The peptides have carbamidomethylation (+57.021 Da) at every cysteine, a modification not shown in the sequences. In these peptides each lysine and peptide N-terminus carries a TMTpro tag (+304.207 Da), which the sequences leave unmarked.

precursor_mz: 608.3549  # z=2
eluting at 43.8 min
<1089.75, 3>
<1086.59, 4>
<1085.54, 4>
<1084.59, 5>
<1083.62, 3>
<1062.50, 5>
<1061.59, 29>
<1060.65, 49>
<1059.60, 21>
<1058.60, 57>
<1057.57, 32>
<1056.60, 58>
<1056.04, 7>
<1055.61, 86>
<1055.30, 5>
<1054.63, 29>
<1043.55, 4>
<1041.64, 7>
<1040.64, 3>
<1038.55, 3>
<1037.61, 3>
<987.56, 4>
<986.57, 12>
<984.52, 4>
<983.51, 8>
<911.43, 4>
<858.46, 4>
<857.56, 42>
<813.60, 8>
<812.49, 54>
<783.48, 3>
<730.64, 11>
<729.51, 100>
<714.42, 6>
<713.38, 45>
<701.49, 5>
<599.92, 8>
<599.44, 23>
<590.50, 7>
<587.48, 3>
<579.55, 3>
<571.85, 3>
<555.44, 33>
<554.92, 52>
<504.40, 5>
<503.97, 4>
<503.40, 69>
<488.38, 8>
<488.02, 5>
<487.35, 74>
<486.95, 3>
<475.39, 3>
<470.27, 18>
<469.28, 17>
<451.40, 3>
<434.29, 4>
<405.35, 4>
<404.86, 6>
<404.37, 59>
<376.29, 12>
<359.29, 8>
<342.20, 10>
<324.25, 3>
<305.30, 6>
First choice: VVPEQPSR
Match probability: 98%
Could also be: none found
PTMs: only the fixed ones
Elemental formula: C47[13C]7H91N13[15N]2O16
Bonds covered: 5 of 7
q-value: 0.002
Species: Homo sapiens
Fragment ions:
<1089.75, 3> ?
<1086.59, 4> ?
<1085.54, 4> ?
<1084.59, 5> ?
<1083.62, 3> ?
<1062.50, 5> ?
<1061.59, 29> ?
<1060.65, 49> ?
<1059.60, 21> ?
<1058.60, 57> ?
<1057.57, 32> ?
<1056.60, 58> ?
<1056.04, 7> ?
<1055.61, 86> ?
<1055.30, 5> ?
<1054.63, 29> ?
<1043.55, 4> ?
<1041.64, 7> b7
<1040.64, 3> ?
<1038.55, 3> ?
<1037.61, 3> ?
<987.56, 4> ?
<986.57, 12> ?
<984.52, 4> ?
<983.51, 8> ?
<911.43, 4> ?
<858.46, 4> b5 isotope
<857.56, 42> b5
<813.60, 8> y7 isotope
<812.49, 54> y7
<783.48, 3> ?
<730.64, 11> b4 isotope
<729.51, 100> b4
<714.42, 6> y6 isotope
<713.38, 45> y6
<701.49, 5> a4
<599.92, 8> ?
<599.44, 23> prec-H2O++
<590.50, 7> ?
<587.48, 3> ?
<579.55, 3> ?
<571.85, 3> ?
<555.44, 33> ?
<554.92, 52> ?
<504.40, 5> ?
<503.97, 4> ?
<503.40, 69> b2
<488.38, 8> ?
<488.02, 5> ?
<487.35, 74> y4
<486.95, 3> ?
<475.39, 3> a2
<470.27, 18> y4-NH3
<469.28, 17> y4-H2O
<451.40, 3> ?
<434.29, 4> ?
<405.35, 4> ?
<404.86, 6> ?
<404.37, 59> b1
<376.29, 12> a1
<359.29, 8> y3
<342.20, 10> y3-NH3
<324.25, 3> ?
<305.30, 6> ?

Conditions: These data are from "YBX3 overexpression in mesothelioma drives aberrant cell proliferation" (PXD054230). Source species: Homo sapiens. Sample conditions: material: cultured cells; extract: OOPS interface (RNA-bound proteins); mixed conditions: mesothelioma patient-derived cell lines 7T, 8T, 13T and healthy primary control cells. The enzyme used for digestion was trypsin. The spectra come from Orbitrap Fusion Lumos, and fragmentation was by CID. Expect fragment mass errors of up to 0.5 m/z.